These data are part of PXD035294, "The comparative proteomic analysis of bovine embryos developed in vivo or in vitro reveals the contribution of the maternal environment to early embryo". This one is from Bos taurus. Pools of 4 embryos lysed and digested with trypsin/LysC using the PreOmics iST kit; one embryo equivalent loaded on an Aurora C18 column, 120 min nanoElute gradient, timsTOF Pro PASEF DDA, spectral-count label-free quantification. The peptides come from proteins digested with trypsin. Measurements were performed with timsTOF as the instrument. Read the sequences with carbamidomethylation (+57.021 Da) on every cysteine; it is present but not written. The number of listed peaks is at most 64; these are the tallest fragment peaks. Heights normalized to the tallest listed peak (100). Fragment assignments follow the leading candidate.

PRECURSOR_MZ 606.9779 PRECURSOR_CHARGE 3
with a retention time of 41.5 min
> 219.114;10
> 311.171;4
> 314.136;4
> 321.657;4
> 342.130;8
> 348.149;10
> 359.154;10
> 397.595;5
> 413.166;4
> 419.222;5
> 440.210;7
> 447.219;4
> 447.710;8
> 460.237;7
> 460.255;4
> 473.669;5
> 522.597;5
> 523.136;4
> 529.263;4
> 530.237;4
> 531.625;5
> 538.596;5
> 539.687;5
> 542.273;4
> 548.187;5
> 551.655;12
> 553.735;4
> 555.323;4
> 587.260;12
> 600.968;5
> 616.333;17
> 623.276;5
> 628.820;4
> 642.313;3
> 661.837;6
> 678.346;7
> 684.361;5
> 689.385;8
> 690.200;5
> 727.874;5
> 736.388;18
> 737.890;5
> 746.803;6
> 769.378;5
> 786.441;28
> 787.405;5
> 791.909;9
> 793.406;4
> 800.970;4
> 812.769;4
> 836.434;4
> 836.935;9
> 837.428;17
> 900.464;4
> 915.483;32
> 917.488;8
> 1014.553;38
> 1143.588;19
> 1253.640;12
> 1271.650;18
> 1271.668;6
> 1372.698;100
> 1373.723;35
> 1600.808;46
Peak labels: 460.237 y4; 616.333 y5 +R; 786.441 y7 +VA; 915.483 y8 +E; 1014.553 y9 +V; 1143.588 y10 +E; 1271.668 y11 +Q; 1372.698 y12 +T; 736.388 y13++ +V; 1600.808 y14 +E; 836.434 y15++ +A; 219.114 b2 +FA; 348.149 b3 +E; 447.219 b4 +V; 1253.640 y11-H2O; 678.346 y12-NH3++; 727.874 y13-NH3++; 791.909 y14-H2O++; 600.968 p-H2O+++; 359.154 internal TQE
Putative IDs:
* FAEVTQEVEVARPTDK (confidence 99%)
Mods: none
Molecular formula: C79H127N21O28
Calculated monoisotopic mass: 1817.9159 Da
Precursor mass error: -2.2 ppm
Intensity explained: 57%
Bonds covered: 11 of 15
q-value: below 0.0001
Neutral mass: 1817.912 Da
Order not fixed by the main ion series: V10-A11, P13-K16